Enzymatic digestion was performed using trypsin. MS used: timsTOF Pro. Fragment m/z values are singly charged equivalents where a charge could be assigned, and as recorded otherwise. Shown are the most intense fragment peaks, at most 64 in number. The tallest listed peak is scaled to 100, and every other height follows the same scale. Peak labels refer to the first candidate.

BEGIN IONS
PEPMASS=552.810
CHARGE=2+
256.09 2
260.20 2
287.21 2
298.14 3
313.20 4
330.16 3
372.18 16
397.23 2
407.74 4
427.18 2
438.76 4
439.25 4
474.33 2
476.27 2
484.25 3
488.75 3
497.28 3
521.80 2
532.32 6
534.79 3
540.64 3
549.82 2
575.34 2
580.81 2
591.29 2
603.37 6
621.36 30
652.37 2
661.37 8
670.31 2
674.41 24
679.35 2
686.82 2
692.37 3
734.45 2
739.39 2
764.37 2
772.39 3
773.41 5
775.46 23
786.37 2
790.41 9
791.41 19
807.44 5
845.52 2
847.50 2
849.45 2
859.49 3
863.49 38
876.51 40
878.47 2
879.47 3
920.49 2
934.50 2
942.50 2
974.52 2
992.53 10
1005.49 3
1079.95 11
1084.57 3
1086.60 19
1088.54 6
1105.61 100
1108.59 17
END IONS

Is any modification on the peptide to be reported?
Yes. Reportable: hydroxyisobutyrylation on K7.

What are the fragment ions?
y2 +LK at 260.20; y3 +K(hib) at 474.33; y4 +E at 603.37; y5 +A at 674.41; y6 +T at 775.46; y7 +T at 876.51; y7++ at 438.76; b5-H2O at 484.25

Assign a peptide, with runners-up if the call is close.
  DLTTAEK(hib)LK (prob. 85%)
  anything else (prob. 15%)

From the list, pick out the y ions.
y2, y3, y4, y5, y6 and y7.